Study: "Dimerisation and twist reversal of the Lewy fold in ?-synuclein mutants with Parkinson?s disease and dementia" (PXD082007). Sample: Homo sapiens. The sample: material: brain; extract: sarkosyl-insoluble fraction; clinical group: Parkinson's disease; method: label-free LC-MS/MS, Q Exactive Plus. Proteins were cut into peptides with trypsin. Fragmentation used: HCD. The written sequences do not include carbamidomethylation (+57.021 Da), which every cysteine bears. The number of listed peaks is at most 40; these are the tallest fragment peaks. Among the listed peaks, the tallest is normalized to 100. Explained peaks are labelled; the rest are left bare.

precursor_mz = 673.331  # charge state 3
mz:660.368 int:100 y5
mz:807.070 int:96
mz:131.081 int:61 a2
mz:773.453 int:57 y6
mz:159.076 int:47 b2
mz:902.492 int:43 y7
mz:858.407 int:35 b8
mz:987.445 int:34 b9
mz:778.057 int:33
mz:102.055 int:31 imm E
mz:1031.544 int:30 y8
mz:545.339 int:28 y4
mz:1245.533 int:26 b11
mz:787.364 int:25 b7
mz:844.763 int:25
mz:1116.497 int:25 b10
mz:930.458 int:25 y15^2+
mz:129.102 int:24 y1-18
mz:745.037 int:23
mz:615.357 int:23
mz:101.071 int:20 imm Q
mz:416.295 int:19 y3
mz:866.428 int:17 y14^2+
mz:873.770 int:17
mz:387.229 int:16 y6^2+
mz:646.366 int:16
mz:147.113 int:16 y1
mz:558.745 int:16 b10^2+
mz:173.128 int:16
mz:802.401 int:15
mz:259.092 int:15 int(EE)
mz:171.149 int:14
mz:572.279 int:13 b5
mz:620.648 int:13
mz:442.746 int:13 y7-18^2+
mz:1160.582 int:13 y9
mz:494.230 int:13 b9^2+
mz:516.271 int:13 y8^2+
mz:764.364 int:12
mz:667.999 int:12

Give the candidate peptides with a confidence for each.
SAQERSQAEEEIDEIRK (0.99)

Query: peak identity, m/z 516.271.
That's y8^2+ at m/z 516.271, in other words the last 8 residues (EEIDEIRK), charge 2+.

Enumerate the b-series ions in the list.
b2, b5, b7, b8, b9, b10 and b11.

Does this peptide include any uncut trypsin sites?
Missed sites: 2, after R5 and R16.